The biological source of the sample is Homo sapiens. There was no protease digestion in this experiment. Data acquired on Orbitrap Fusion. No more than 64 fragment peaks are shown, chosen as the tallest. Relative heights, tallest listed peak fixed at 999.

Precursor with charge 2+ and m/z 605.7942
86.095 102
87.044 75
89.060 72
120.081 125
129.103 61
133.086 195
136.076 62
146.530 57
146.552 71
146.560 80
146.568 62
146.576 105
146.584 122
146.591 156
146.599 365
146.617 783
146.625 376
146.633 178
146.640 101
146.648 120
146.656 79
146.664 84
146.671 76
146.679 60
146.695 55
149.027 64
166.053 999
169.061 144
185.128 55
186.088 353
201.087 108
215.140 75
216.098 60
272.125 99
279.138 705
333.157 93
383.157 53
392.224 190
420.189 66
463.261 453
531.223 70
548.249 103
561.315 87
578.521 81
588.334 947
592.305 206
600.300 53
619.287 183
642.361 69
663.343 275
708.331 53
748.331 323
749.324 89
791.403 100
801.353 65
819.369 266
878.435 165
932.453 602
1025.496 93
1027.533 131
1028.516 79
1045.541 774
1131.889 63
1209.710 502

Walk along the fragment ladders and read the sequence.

The precursor at m/z 605.7942, charge 2+, has a neutral mass of 1209.574 Da.

The y series goes from the C-terminus, and its starting value is water plus a proton (19.018):
y1 166.053: +147.035 = M(+15.99)
y2 279.138: +113.085 = L/I
y3 392.224: +113.086 = L/I
y4 463.261: +71.037 = A
y5 592.305: +129.044 = E
y6 663.343: +71.038 = A
y7 791.403: +128.060 = Q
y8 878.435: +87.032 = S
y9 1025.496: +147.061 = F
Remaining mass between the last y ion and MH+: 185.09 = possibly A + N, or G + Q

b series, reading in from the N-terminus, initial value a proton (1.007):
b2 186.088: +185.081 = possibly A + N, or G + Q
b3 333.157: +147.069 = F
b4 420.189: +87.032 = S
b5 548.249: +128.060 = Q
b6 619.287: +71.038 = A
b7 748.331: +129.044 = E
b8 819.369: +71.038 = A
b9 932.453: +113.084 = L/I
b10 1045.541: +113.088 = L/I
Difference between MH+ less water and the last b ion: 147.03 = M(+15.99)

Combined: [185.081]FSQAEALLM[+15.9949]. These steps give only the mass of each gap. L is written for L/I.

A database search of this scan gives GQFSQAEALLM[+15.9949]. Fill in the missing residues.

185.081: GQ, 185.080 by calculation
The peptide's calculated mass is 1209.570 Da.

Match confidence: 0.99
What each peak is:
  120.081 immonium F
  166.053 y1+
  169.061 b2-NH3+
  185.128 int. AL
  186.088 b2+
  201.087 int. AE
  215.140 y2-CH4SO+
  216.098 int. SQ
  272.125 int. AEA
  279.138 y2+
  333.157 b3+
  392.224 y3+
  420.189 b4+
  463.261 y4+
  531.223 b5-NH3+
  548.249 b5+
  592.305 y5+
  619.287 b6+
  663.343 y6+
  748.331 b7+
  791.403 y7+
  801.353 b8-H2O+
  819.369 b8+
  878.435 y8+
  932.453 b9+
  1025.496 y9+
  1027.533 b10-H2O+
  1028.516 b10-NH3+
  1045.541 b10+